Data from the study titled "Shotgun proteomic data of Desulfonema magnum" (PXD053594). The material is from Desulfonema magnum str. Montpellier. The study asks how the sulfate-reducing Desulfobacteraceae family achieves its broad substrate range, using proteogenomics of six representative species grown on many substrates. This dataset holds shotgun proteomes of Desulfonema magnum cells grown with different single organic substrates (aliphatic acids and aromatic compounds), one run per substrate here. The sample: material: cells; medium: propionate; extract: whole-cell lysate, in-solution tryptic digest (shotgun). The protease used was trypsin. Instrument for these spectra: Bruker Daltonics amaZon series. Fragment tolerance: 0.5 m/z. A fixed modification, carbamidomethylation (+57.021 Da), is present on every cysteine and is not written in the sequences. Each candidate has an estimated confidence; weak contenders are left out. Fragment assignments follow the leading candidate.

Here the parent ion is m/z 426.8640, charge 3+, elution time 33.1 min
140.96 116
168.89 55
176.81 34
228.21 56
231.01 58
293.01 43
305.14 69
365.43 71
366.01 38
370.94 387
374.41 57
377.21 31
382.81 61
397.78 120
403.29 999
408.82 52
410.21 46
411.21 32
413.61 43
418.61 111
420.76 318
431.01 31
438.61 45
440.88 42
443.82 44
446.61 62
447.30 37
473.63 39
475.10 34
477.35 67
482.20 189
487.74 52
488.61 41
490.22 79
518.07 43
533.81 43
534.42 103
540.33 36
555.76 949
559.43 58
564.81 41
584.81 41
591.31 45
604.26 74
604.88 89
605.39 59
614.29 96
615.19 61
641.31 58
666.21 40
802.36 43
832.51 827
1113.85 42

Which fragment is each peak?
305.14 y3 +SAK | 477.35 y5 +GD | 614.29 y6 +H | 446.61 y8^2 +YD | 482.20 y9^2 +A | 555.76 y10^2 +F | 370.94 y10^3 | 604.26 y11^2 +P | 403.29 y11^3 | 802.36 b7 | 487.74 b9^2 +GD | 140.96 a2 | 420.76 prec-H2O^3

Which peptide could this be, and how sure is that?
APFAYDHGDSAK (99%)

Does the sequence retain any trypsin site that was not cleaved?
Missed cleavages: none.